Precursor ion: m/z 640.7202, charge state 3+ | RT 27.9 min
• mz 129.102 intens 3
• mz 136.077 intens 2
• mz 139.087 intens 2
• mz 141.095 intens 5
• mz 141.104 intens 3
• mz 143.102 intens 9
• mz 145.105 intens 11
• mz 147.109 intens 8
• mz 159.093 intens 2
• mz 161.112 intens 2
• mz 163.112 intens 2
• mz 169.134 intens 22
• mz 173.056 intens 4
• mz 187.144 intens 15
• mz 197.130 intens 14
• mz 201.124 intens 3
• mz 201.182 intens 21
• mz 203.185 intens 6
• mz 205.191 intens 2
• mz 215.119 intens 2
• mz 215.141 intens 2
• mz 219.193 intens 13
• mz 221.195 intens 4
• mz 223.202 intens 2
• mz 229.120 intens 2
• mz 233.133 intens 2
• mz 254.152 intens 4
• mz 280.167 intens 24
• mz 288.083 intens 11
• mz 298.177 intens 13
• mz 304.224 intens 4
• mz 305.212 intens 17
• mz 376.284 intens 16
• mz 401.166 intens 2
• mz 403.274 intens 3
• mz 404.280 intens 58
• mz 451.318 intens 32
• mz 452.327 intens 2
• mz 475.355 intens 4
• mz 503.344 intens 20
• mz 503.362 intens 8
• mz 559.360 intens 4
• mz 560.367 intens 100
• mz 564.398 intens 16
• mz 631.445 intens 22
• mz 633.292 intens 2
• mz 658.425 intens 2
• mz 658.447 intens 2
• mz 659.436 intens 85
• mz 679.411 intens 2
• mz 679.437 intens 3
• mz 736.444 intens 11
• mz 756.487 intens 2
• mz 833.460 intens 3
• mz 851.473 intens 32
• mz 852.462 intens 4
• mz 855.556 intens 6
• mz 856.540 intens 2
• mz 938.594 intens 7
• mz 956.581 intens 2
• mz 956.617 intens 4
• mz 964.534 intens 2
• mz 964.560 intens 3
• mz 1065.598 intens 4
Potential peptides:
#1 [iTRAQ8plex]-VVGVPVTLN[Deamidated]GDLK[iTRAQ8plex] | 99%
Modified residues: an iTRAQ 8-plex tag on the N-terminus, deamidation on N9 and an iTRAQ 8-plex tag on K13
Elemental formula: C73[13C]14H150N20[15N]2O25
Calculated monoisotopic mass: 1919.1553 Da
Share of listed intensity explained: 68%
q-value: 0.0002
Order not fixed by the main ion series: none
Identified fragments:
560.367: b3
659.436: b4
404.280: b1
851.473: y5
451.318: y1
631.445: a4
503.344: b2
305.212: tag ion
564.398: y2
376.284: a1
298.177: internal-PVT
736.444: y4
288.083: internal-N[Deamidated]GD
938.594: b7-H2O
855.556: b6
1065.598: y7
475.355: a2
956.617: b7
173.056: internal-N[Deamidated]G
679.437: y3
964.560: y6
201.124: internal-VT
833.460: y5-H2O
401.166: internal-LN[Deamidated]GD
756.487: b5

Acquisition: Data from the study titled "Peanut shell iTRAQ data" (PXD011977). Source species: Arachis hypogaea. Experimental condition: run type: fraction series; material: shell; extract: high-pH reversed-phase peptide fraction; itraq channels: mixed treatment conditions. The digestion used trypsin. The instrument used was TripleTOF 5600.